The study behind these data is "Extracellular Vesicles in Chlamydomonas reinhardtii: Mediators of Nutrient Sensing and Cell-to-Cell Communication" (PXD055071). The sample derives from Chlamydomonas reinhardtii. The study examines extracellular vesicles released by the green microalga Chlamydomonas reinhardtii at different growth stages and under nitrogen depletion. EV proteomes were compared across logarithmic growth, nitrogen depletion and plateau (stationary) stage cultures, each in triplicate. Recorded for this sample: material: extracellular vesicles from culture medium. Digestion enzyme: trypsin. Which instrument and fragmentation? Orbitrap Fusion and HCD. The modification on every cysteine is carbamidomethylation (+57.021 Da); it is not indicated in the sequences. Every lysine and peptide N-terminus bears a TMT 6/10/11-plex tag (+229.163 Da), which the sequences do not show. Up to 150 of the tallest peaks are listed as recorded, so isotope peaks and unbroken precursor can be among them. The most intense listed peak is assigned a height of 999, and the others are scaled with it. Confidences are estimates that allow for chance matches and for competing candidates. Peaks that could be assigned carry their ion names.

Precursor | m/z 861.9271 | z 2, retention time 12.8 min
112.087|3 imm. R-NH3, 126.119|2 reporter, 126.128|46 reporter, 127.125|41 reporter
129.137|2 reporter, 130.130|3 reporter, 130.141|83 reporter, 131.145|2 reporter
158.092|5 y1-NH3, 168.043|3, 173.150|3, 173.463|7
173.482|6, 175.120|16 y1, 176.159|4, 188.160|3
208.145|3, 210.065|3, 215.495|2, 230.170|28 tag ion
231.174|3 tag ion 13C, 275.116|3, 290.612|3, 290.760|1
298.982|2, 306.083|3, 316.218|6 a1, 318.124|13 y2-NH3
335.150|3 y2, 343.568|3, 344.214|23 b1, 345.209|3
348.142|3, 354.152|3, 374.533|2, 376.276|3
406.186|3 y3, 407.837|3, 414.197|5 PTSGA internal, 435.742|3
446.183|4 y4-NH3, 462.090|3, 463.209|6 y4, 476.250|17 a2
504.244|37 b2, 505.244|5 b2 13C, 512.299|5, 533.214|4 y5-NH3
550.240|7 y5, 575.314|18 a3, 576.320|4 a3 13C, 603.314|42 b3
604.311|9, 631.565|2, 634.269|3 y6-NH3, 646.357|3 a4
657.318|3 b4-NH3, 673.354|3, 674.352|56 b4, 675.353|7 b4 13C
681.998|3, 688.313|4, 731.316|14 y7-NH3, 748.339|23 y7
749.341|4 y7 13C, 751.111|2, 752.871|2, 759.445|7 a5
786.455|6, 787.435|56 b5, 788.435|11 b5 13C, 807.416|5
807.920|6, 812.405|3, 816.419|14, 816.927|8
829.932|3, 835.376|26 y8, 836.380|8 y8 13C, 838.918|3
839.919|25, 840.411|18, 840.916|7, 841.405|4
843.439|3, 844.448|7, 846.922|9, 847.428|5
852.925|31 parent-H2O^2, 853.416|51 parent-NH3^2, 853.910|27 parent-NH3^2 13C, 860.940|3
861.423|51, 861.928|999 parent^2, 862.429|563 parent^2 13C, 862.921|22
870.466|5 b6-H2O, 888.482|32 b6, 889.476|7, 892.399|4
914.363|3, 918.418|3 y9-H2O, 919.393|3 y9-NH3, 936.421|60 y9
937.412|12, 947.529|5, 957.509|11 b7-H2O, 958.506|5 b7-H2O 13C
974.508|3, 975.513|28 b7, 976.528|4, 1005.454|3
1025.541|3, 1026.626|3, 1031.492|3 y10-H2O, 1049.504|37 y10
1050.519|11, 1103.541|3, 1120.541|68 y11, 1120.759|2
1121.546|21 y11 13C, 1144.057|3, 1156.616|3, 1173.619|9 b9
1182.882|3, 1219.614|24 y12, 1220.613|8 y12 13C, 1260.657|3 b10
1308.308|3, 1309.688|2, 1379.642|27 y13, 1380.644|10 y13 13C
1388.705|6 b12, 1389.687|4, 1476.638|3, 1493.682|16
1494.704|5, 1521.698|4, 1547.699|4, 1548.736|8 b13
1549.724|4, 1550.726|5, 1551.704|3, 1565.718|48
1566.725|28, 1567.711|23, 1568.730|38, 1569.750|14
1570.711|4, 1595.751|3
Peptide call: NCVAITSPTSGACR
ID confidence: very high
Calculated monoisotopic mass: 1721.8392 Da | Precursor mass error: +0.3 ppm | Bonds covered: 12 of 13 | From protein: Uncharacterized protein (CHLRE_16g668700v5, A0A2K3CUE0) | Protein positions: 200-213